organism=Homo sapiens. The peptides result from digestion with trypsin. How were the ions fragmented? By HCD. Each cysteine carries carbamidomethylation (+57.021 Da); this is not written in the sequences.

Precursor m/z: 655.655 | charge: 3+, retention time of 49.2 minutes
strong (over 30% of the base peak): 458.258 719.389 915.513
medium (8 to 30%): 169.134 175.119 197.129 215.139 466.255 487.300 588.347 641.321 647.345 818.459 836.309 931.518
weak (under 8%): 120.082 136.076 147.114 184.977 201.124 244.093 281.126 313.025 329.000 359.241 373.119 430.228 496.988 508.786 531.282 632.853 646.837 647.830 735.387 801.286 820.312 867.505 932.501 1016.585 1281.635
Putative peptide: ENM(ox)ETGTGLTPVMTQALR
Posterior probability: 0.99
Modified residues: oxidation on M3 | Chemical formula: C80H137N23O30S2 | Calculated monoisotopic mass: 1963.9343 Da | Explained intensity: 69% | Bond coverage: 10 of 17 | Organism: Homo sapiens | Neutral mass: 1963.943 Da
Marked peaks: internal PV-CO (169.134); y1 (175.119); internal PV (197.129); internal LT (215.139); b2 (244.093); y3 (359.241); b3-H2O (373.119); y8++ (458.258); y4 (487.300); y9++ (508.786); y5 (588.347); y6 (719.389); y7 (818.459); b8 (836.309); y8 (915.513)